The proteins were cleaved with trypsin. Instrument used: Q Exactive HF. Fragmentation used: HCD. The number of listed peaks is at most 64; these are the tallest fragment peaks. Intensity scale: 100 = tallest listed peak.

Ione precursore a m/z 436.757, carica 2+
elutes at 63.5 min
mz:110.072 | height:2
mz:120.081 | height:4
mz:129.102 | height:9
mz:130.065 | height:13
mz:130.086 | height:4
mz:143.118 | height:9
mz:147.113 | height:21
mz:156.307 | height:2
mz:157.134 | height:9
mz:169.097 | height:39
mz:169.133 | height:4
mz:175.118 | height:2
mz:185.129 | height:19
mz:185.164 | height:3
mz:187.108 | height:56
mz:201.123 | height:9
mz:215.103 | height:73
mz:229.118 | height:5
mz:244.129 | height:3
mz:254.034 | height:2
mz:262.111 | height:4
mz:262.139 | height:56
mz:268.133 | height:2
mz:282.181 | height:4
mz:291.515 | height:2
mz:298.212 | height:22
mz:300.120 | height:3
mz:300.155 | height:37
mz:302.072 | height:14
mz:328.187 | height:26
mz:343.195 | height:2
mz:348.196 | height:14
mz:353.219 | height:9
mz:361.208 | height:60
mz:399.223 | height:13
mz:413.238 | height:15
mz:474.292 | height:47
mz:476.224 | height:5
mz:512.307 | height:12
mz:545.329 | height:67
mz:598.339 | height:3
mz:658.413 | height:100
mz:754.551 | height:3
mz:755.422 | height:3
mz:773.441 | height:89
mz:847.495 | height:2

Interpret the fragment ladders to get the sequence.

Precursor: m/z 436.757; charge: 2+; neutral mass: 871.499 Da.

y series | from C-terminus | start H2O + H+ (19.018):
y1 147.113: +128.095 = K
y2 262.139: +115.026 = D
y3 361.208: +99.069 = V
y4 474.292: +113.084 = L/I
y5 545.329: +71.037 = A
y6 658.413: +113.084 = L/I
y7 773.441: +115.028 = D
Subtracting the last y ion from MH+: 99.07 = V

Here is the b series, read from the N-terminus and starting from a proton (1.007):
b2 215.103: +214.096 = possibly D + V
b3 328.187: +113.084 = L/I
b4 399.223: +71.036 = A
b5 512.307: +113.084 = L/I
From the final b ion to the full peptide (MH+, water subtracted): 342.19 = possibly R + W

matched_peptide = VDLAIVDK; calculated_mass = 871.501 Da. The masses do not tell L from I, so that choice is not read from the ladders.

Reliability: 99%
Marked peaks:
129.10 y1-18
130.09 y1-17
147.11 y1
157.13 internal LA-28
185.13 internal LA
187.11 a2
201.12 internal DL-28
215.10 b2
229.12 internal DL
244.13 y2-18
262.14 y2
298.21 internal LAI
300.16 internal DLA
328.19 b3
343.20 y3-18
361.21 y3
399.22 b4
413.24 internal DLAI
474.29 y4
512.31 b5
545.33 y5
658.41 y6
755.42 y7-18
773.44 y7